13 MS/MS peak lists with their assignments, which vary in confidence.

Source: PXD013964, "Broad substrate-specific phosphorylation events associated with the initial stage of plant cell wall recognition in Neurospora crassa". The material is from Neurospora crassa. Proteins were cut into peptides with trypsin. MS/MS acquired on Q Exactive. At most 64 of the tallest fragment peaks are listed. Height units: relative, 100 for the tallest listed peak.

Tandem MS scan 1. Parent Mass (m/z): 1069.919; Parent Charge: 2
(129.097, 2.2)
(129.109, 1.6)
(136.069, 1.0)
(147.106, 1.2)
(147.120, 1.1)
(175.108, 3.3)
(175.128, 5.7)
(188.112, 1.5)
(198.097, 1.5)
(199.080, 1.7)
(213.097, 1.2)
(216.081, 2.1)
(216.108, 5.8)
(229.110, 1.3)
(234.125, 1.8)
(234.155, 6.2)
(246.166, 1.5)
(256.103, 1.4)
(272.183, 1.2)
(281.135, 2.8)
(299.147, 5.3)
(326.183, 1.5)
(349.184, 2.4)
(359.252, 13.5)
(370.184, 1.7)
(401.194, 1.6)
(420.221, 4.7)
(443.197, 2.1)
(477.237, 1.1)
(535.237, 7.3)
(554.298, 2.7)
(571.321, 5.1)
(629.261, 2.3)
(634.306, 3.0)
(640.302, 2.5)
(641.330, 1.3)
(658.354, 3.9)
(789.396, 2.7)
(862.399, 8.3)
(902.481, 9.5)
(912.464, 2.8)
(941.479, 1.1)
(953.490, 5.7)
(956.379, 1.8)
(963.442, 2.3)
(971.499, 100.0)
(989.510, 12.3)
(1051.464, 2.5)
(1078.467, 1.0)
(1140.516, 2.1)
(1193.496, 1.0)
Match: NTTAGS(+79.97)EGFDDTPMVDADSK selected as M+1 - weak, 45%; else NTT(+79.97)AGSEGFDDTPMVDADSK selected as M+1 - very weak, 20%; else NT(+79.97)TAGSEGFDDTPMVDADSK selected as M+1 - very weak, 20%
The fragments leave the site open.
Taxon: Neurospora crassa
Assigned peaks, taking the likeliest candidate:
- 862.399: y8
- 535.237: y5
- 634.306: y6
- 963.442: y9
- 1193.496: y11
- 1078.467: y10

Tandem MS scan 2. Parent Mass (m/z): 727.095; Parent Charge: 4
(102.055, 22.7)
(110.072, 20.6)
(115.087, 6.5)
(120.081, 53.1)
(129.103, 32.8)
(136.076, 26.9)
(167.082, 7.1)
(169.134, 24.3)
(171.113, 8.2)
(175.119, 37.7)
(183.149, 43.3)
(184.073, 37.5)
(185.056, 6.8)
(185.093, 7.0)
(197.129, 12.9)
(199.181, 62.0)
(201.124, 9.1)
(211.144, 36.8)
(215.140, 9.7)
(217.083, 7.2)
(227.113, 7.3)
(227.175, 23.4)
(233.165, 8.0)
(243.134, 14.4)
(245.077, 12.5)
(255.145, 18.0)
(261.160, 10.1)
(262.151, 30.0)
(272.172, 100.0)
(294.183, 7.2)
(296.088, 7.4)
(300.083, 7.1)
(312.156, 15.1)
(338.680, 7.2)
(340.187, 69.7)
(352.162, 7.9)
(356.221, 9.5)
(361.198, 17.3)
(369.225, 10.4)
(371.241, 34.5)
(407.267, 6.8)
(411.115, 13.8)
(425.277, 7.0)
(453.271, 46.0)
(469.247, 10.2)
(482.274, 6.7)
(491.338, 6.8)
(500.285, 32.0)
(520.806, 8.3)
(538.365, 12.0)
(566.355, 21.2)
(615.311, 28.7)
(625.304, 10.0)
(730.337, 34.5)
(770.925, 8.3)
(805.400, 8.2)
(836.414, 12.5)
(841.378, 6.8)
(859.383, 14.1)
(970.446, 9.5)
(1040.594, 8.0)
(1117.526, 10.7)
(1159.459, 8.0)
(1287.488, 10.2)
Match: SRPQSS(+79.97)PTPVDPLSEKFSETYLDSR selected as M+2 - weak, 40%; else SRPQSSPT(+79.97)PVDPLSEKFSETYLDSR selected as M+2 - very weak, 20%; else SRPQS(+79.97)SPTPVDPLSEKFSETYLDSR selected as M+2 - very weak, 20%
The fragments leave the site open.
Assigned peaks, taking the likeliest candidate:
- 120.081: imm. F
- 175.119: y1
- 262.151: y2
- 136.076: imm. Y
- 102.055: imm. E
- 836.414: y14^2
- 469.247: b4
- 625.304: b6-98
- 970.446: y8
- 227.113: b2-17

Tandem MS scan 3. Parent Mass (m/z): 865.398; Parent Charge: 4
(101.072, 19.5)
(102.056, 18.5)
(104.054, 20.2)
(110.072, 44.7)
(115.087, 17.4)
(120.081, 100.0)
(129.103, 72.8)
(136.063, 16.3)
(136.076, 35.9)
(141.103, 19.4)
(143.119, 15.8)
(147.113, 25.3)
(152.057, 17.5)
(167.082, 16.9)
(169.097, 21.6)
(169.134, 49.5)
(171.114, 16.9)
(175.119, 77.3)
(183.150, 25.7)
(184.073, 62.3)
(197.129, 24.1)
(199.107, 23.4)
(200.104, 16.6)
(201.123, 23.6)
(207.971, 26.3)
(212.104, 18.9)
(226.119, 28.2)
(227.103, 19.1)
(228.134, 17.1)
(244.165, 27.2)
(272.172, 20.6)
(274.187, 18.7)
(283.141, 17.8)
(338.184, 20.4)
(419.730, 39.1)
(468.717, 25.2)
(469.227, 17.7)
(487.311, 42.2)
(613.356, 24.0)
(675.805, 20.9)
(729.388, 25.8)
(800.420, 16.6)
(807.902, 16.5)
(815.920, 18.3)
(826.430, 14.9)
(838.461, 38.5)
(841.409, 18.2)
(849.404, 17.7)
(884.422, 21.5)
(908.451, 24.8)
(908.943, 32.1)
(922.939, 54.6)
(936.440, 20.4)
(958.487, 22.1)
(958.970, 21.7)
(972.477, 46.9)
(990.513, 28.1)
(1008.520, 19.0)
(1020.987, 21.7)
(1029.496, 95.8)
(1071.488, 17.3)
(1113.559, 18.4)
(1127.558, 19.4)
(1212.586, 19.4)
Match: QDGTRPQTPMRPGTSSFVNPVST(+79.97)PQGS(+79.97)PSKR selected as M+1 - weak, 50%; else QDGTRPQTPMRPGTSSFVNPVST(+79.97)PQGSPS(+79.97)KR selected as M+1 - very weak, 15%; else QDGTRPQTPMRPGTSSFVNPVS(+79.97)TPQGS(+79.97)PSKR selected as M+1 - very weak, 15%; else QDGTRPQTPMRPGTSSFVNPVS(+79.97)TPQGSPS(+79.97)KR selected as M+1 - very weak, 5%
The fragments leave the site open.
Taxon: Neurospora crassa
Assigned peaks, taking the likeliest candidate:
- 120.081: imm. F
- 1029.496: b19^2
- 175.119: y1
- 922.939: b17^2
- 972.477: b18^2
- 419.730: y8-98^2
- 838.461: y8-98
- 468.717: y8^2
- 1020.987: b19-17^2
- 884.422: b8
- 104.054: imm. M
- 101.072: a1
- 1212.586: b23-98^2
- 1127.558: b21^2
- 283.141: internal PQG
- 849.404: b16^2

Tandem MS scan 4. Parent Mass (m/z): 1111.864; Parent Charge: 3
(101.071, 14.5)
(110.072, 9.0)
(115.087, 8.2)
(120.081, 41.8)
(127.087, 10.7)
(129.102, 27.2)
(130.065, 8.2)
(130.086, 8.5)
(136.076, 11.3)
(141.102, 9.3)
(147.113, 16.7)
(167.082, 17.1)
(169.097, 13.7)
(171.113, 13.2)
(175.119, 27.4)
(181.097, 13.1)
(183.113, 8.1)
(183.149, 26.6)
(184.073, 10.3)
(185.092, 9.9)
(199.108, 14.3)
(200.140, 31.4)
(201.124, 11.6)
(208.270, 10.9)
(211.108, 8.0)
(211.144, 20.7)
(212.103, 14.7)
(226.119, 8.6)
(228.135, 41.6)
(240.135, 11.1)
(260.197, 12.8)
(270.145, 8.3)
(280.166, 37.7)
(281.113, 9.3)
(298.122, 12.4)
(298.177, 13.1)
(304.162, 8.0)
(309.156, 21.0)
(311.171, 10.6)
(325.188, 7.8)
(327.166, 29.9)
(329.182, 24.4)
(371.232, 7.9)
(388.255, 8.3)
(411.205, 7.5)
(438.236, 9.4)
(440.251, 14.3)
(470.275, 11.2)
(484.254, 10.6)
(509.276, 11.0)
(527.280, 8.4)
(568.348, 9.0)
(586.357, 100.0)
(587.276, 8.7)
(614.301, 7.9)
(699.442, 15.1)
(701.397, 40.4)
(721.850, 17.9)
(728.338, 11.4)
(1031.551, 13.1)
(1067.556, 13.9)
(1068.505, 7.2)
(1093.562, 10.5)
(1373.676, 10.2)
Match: NITPSLGTAPIMSGQNPLS(+79.97)PTDDDMLPTQLK selected as M+1 - moderate, 70%; else NITPS(+79.97)LGTAPIMSGQNPLSPTDDDMLPTQLK selected as M+1 - very weak, 5%; else NITPSLGT(+79.97)APIMSGQNPLSPTDDDMLPTQLK selected as M+1 - very weak, 5%
The fragments leave the site open.
Taxon: Neurospora crassa
Assigned peaks, taking the likeliest candidate:
- 586.357: y5
- 228.135: b2
- 280.166: internal PSL-18
- 200.140: a2
- 327.166: internal PTQ
- 129.102: y1-18
- 329.182: b3
- 309.156: internal PTQ-18
- 721.850: y13-98^2
- 147.113: y1
- 699.442: y6
- 101.071: imm. Q
- 440.251: internal LPTQ
- 298.177: internal PSL
- 260.197: y2
- 311.171: b3-18
- 1373.676: y12
- 568.348: y5-18
- 130.086: y1-17
- 527.280: internal PSLGTA
- 388.255: y3
- 270.145: internal TAP
- 211.108: b2-17
- 371.232: y3-17
- 614.301: internal PIMSGQ
- 325.188: internal NPL

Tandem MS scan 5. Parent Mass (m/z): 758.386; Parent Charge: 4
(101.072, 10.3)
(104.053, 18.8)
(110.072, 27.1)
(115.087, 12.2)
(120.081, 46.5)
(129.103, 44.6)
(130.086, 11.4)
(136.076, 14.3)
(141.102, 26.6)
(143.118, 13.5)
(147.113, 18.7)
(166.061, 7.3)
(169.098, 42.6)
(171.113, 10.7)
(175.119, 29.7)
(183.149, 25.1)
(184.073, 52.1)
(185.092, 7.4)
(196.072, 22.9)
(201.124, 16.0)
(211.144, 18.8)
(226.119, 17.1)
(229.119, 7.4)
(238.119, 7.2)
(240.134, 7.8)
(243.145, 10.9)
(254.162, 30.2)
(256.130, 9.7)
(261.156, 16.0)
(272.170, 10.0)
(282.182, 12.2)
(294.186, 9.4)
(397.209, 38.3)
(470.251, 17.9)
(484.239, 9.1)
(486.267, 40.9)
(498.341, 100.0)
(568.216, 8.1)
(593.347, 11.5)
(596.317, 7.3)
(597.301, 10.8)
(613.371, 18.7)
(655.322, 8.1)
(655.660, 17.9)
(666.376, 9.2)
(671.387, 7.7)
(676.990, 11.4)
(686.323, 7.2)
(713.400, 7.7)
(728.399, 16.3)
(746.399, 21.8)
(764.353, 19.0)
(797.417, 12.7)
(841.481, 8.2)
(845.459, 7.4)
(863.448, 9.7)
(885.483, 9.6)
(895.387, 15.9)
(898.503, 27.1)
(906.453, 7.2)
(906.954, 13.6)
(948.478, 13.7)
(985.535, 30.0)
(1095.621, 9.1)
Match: RPS(+79.97)FPVMPALDENSIVTPLTAVQPQNK selected as M+1 - strong, 85%
Calculated mass: 3028.5093 Da
Share of listed intensity explained: 35%
Taxon: Neurospora crassa
Assigned peaks:
- 120.081: imm. F
- 129.103: y1-18
- 486.267: y4
- 397.209: internal PALD
- 254.162: b2
- 764.353: b6
- 104.053: imm. M
- 147.113: y1
- 470.251: b4-98
- 261.156: y2
- 895.387: b7
- 797.417: b7-98
- 282.182: internal PAL
- 130.086: y1-17
- 243.145: y2-18
- 597.301: y5-17
- 101.072: imm. Q
- 885.483: y8
- 666.376: b6-98
- 1095.621: y10
- 713.400: y6

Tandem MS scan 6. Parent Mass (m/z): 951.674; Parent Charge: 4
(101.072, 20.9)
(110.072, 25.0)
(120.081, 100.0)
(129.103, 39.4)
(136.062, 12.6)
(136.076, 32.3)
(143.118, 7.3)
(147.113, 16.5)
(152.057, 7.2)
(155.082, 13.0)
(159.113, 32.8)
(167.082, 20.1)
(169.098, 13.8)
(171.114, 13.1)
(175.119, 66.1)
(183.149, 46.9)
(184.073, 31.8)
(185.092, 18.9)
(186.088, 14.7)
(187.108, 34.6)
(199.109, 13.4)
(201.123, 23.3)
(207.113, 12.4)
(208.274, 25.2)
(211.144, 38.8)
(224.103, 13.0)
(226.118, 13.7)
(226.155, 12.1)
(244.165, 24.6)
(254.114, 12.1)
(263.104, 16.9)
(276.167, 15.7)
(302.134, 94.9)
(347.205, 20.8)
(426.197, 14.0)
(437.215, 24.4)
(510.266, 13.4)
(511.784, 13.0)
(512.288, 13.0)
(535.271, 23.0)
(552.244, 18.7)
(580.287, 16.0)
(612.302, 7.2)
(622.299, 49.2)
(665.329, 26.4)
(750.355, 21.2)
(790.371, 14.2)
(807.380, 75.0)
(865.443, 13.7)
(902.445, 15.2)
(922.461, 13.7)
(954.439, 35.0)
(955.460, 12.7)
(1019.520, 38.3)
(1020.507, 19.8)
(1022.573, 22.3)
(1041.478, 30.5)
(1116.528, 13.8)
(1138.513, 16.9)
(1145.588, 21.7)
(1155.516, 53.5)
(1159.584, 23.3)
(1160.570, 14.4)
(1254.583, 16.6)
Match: IPPGFGPVHGNSS(+79.97)PSGAYGNGGQFDAVNSFGQSGMATR selected as M+1 - weak, 60%; else IPPGFGPVHGNSS(+79.97)PSGAYGN(+0.98)GGQFDAVNSFGQSGMATR - very weak, 15%; else IPPGFGPVHGNS(+79.97)SPSGAYGNGGQFDAVNSFGQSGMATR selected as M+1 - very weak, 5%; else IPPGFGPVHGNSSPS(+79.97)GAYGNGGQFDAVNSFGQSGMATR selected as M+1 - very weak, 5%
Taxon: Neurospora crassa
Assigned peaks, taking the likeliest candidate:
- 120.081: imm. F
- 807.380: y8
- 175.119: y1
- 1155.516: y11
- 622.299: y6
- 183.149: a2
- 211.144: b2
- 954.439: y9
- 136.076: imm. Y
- 1041.478: y10
- 110.072: imm. H
- 535.271: y5
- 750.355: y7
- 101.072: imm. Q
- 347.205: y3
- 167.082: internal PS-18
- 185.092: internal PS
- 1138.513: y11-17
- 263.104: internal FD
- 1254.583: y12
- 276.167: y2
- 186.088: internal GQ
- 1160.570: b12
- 171.114: internal AV
- 155.082: internal PG
- 512.288: b5
- 143.118: internal AV-28

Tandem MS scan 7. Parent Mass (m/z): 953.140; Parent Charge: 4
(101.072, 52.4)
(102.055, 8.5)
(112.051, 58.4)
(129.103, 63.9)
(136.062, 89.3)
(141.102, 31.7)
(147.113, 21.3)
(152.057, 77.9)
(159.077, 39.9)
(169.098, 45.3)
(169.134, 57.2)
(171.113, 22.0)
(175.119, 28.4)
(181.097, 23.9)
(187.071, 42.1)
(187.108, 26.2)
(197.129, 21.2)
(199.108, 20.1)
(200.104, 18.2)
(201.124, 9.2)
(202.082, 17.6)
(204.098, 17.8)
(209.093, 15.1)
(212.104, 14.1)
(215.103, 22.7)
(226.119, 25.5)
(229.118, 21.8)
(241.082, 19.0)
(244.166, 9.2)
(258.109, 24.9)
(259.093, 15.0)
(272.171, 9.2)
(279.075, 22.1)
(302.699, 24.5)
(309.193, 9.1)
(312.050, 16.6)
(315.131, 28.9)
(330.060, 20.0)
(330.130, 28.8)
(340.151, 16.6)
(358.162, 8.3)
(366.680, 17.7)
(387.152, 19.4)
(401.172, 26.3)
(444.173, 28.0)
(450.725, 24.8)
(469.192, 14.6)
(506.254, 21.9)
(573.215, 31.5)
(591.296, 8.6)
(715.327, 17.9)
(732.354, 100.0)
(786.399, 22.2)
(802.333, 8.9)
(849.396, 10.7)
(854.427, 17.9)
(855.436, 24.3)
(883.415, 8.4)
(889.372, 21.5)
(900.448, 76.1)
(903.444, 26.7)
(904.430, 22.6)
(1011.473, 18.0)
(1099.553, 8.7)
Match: DAQEEVEAPVPEDS(+79.97)HNADETAGSAT(+79.97)PTPAPESNGTK selected as M+1 - very weak, 30%; else DAQEEVEAPVPEDSHNADETAGS(+79.97)AT(+79.97)PTPAPESNGTK selected as M+1 - very weak, 20%; else DAQEEVEAPVPEDSHNADET(+79.97)AGSAT(+79.97)PTPAPESNGTK selected as M+1 - very weak, 15%; else DAQEEVEAPVPEDS(+79.97)HNADETAGSATPT(+79.97)PAPESNGTK selected as M+1 - very weak, 5%
The fragments leave the site open.
Assigned peaks, taking the likeliest candidate:
- 732.354: y7
- 900.448: y9
- 129.103: y1-18
- 101.072: imm. Q
- 187.071: b2
- 159.077: a2
- 573.215: b5
- 315.131: b3
- 444.173: b4
- 450.725: y9^2
- 506.254: y5
- 147.113: y1
- 387.152: internal QEE
- 715.327: y7-17
- 366.680: y7^2
- 340.151: internal EEV-18
- 849.396: y18-98^2
- 591.296: y12-98^2
- 102.055: imm. E
- 883.415: y9-17
- 358.162: internal EEV

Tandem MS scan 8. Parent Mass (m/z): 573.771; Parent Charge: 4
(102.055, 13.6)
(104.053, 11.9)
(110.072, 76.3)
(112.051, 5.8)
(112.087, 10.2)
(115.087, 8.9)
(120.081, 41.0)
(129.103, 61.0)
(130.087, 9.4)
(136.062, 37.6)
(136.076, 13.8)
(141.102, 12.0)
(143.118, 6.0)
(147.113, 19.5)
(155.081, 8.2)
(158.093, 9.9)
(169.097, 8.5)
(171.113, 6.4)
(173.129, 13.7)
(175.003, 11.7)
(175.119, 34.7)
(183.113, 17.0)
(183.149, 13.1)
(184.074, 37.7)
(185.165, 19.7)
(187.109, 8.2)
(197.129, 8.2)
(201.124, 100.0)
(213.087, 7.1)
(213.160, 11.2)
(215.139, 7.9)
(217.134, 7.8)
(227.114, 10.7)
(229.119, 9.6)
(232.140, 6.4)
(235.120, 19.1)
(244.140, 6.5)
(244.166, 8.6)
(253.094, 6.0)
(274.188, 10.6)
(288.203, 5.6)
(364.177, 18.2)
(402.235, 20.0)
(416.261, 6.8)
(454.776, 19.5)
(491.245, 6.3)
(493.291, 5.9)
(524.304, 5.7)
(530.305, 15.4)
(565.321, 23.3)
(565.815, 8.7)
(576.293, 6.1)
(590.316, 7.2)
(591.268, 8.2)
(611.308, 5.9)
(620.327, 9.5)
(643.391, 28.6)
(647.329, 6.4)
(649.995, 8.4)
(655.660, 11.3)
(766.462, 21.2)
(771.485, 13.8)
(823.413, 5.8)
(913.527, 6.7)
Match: DLSRPGT(+79.97)NMSEDHKLNALGR selected as M+1 - weak, 55%; else DLS(+79.97)RPGTNMSEDHKLNALGR selected as M+1 - weak, 40%
The fragments leave the site open.
Taxon: Neurospora crassa
Assigned peaks, taking the likeliest candidate:
- 201.124: a2
- 110.072: imm. H
- 175.119: y1
- 643.391: y6
- 454.776: y8^2
- 530.305: y5
- 771.485: y7
- 102.055: imm. E
- 104.053: imm. M
- 112.087: imm. R-17
- 158.093: y1-17
- 229.119: b2
- 620.327: y11^2
- 416.261: y4
- 232.140: y2
- 493.291: internal HKLN
- 823.413: b8-98

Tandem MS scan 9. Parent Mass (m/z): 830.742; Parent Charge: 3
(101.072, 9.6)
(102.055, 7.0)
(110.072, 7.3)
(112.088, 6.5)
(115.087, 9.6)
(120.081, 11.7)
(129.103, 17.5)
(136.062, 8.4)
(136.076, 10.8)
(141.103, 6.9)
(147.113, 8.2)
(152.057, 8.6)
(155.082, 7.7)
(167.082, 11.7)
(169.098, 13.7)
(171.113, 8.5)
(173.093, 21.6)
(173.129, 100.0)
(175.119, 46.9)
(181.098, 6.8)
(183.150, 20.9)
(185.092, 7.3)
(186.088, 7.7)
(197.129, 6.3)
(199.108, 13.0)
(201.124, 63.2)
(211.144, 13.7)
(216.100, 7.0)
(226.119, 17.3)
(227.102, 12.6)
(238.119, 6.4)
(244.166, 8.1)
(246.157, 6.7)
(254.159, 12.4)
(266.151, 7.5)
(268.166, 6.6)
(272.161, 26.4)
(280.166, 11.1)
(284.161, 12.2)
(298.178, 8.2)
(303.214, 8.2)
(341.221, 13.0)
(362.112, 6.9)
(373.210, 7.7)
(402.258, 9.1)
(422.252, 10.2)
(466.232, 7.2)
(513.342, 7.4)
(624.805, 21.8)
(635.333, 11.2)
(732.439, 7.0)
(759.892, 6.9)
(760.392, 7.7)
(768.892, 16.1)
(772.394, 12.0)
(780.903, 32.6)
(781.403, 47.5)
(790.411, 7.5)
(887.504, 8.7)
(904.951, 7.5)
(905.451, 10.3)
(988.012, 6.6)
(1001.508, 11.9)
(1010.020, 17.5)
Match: SIATPLSANPTS(+79.97)PISPTQEDARR selected as M+1 - moderate, 65%; else SIATPLSANPT(+79.97)SPISPTQEDARR selected as M+1 - very weak, 10%; else SIATPLSANPTSPIS(+79.97)PTQEDARR selected as M+1 - very weak, 10%
The fragments leave the site open.
Taxon: Neurospora crassa
Assigned peaks, taking the likeliest candidate:
- 173.129: a2
- 201.124: b2
- 175.119: y1
- 272.161: b3
- 1010.020: y19-98^2
- 768.892: y14-98^2
- 635.333: y11^2
- 280.166: internal PLS-18
- 905.451: y17-98^2+i
- 101.072: imm. Q
- 402.258: y3
- 298.178: internal PLS
- 244.166: a3
- 373.210: b4
- 904.951: y17-98^2
- 102.055: imm. E
- 112.088: imm. R-17

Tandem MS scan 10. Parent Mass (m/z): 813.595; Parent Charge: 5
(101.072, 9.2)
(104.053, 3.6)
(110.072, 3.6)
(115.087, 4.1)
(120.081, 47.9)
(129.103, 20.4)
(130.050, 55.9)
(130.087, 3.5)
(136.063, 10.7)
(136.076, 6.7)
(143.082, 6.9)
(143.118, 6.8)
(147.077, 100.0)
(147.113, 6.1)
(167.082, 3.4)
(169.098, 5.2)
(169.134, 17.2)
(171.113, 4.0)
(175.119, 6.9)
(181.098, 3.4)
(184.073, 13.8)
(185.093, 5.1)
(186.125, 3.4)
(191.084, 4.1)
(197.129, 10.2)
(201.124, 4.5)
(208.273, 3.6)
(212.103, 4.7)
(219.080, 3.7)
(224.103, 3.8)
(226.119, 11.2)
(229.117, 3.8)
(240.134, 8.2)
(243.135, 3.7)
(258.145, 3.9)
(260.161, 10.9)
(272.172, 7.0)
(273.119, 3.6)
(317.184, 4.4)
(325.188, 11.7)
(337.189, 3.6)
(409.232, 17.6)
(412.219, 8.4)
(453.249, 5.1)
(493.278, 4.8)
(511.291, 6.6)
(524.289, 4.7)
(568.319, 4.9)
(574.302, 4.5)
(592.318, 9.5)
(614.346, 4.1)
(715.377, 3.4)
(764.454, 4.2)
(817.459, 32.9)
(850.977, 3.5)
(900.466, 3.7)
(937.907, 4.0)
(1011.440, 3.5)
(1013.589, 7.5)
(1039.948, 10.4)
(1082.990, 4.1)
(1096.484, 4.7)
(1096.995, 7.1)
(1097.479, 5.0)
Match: none found

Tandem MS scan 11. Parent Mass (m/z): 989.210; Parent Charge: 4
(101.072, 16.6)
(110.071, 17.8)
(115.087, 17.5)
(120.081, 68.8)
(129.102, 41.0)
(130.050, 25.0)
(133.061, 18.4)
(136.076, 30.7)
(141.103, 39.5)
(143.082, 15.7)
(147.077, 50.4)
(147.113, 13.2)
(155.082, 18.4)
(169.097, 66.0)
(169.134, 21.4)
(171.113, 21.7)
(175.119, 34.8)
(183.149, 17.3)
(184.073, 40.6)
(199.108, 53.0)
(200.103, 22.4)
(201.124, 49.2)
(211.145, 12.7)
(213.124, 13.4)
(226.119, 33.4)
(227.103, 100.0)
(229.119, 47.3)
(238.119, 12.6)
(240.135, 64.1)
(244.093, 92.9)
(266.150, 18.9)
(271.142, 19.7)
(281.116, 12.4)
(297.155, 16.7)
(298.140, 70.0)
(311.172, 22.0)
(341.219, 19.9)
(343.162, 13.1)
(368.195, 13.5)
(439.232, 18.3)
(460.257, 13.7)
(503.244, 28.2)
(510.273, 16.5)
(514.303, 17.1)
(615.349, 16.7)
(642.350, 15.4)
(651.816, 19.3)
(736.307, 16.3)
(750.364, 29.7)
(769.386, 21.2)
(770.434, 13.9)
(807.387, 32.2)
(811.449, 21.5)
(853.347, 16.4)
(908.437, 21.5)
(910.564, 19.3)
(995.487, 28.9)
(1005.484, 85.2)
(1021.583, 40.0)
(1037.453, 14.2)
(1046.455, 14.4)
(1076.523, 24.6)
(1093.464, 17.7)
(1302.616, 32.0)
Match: RRSQNQDY(+79.97)DLDYALDTGPPPPAVPEAPTGPPMSYR selected as M+2 - moderate, 75%; else RRS(+79.97)QNQDYDLDYALDTGPPPPAVPEAPTGPPMSYR selected as M+2 - very weak, 10%
The fragments leave the site open.
Taxon: Neurospora crassa
Assigned peaks, taking the likeliest candidate:
- 1005.484: y9
- 298.140: internal PEA
- 175.119: y1
- 807.387: y7
- 1302.616: y12
- 136.076: imm. Y
- 750.364: y6
- 503.244: y9^2
- 1076.523: y10
- 908.437: y8
- 651.816: y12^2
- 266.150: internal PPA
- 101.072: imm. Q
- 853.347: b13^2
- 736.307: b11^2
- 642.350: b5
- 1046.455: b17^2
- 1037.453: b17-18^2
- 460.257: internal PPPPA

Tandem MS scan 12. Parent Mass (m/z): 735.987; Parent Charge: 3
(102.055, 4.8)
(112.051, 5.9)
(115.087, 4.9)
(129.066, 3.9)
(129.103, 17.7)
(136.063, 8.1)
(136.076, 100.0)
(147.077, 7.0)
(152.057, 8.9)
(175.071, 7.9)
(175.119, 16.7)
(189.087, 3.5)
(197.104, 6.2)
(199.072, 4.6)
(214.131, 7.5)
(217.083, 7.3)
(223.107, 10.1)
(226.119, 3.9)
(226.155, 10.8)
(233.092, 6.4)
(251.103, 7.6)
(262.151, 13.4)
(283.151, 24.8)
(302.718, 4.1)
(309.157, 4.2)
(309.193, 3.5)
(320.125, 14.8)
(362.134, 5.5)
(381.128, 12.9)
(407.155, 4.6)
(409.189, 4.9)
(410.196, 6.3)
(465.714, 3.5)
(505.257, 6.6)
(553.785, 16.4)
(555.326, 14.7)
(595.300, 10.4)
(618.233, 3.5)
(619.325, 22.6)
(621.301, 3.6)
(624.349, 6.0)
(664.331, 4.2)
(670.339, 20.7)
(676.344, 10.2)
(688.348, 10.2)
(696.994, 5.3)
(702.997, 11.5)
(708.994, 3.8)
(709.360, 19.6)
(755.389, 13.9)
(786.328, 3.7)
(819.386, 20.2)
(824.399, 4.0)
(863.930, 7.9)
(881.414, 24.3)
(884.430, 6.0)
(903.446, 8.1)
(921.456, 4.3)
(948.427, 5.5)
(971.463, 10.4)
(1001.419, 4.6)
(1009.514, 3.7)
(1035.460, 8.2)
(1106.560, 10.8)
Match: GRS(+79.97)PGTGPQT(+79.97)PKGDGSFAATR selected as M+1 - strong, 85%
Calculated mass: 2203.9413 Da
Share of listed intensity explained: 30%
Taxon: Neurospora crassa
Assigned peaks:
- 283.151: b3-98
- 881.414: y9
- 709.360: y7
- 175.119: y1
- 553.785: y11^2
- 381.128: b3
- 702.997: p-98^3
- 1106.560: y11
- 595.300: b7-98
- 863.930: y18-98^2
- 214.131: b2
- 505.257: y10^2
- 197.104: b2-17
- 1001.419: b10-98
- 407.155: internal DGSF
- 824.399: y8
- 1009.514: y10
- 618.233: b6-18

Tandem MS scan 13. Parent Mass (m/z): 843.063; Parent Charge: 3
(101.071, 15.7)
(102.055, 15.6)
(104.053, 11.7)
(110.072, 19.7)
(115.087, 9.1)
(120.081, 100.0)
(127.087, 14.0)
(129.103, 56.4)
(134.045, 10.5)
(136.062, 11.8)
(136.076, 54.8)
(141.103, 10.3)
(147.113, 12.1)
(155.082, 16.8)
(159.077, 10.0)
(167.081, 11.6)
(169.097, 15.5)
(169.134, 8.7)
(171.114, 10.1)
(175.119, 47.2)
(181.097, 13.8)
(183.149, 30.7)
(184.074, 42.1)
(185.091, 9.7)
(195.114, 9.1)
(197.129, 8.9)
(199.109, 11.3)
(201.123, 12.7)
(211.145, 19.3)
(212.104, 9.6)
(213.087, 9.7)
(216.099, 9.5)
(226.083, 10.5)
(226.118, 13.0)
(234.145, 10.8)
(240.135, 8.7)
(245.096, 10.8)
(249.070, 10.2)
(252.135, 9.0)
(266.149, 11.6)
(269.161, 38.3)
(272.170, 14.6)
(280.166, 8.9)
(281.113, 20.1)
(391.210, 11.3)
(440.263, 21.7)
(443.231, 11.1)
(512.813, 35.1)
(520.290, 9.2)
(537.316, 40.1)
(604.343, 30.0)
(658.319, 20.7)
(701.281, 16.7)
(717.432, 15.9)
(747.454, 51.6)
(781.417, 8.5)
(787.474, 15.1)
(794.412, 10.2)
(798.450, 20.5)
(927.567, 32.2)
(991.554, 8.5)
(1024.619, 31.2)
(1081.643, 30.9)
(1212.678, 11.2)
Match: TGS(+79.97)SSGNQPM(+15.99)TGLMGPPLLSASALR selected as M+1 - very weak, 30%; else TGSS(+79.97)SGNQPM(+15.99)TGLMGPPLLSASALR selected as M+1 - very weak, 25%; else TGSSS(+79.97)GNQPM(+15.99)TGLMGPPLLSASALR selected as M+1 - very weak, 25%
The fragments leave the site open.
Taxon: Neurospora crassa
Assigned peaks, taking the likeliest candidate:
- 175.119: y1
- 512.813: y10^2
- 927.567: y9
- 1024.619: y10
- 1081.643: y11
- 604.343: y6
- 701.281: b8-98
- 717.432: y7
- 101.071: imm. Q
- 104.053: imm. M
- 1212.678: y12
- 159.077: b2
- 252.135: internal GPP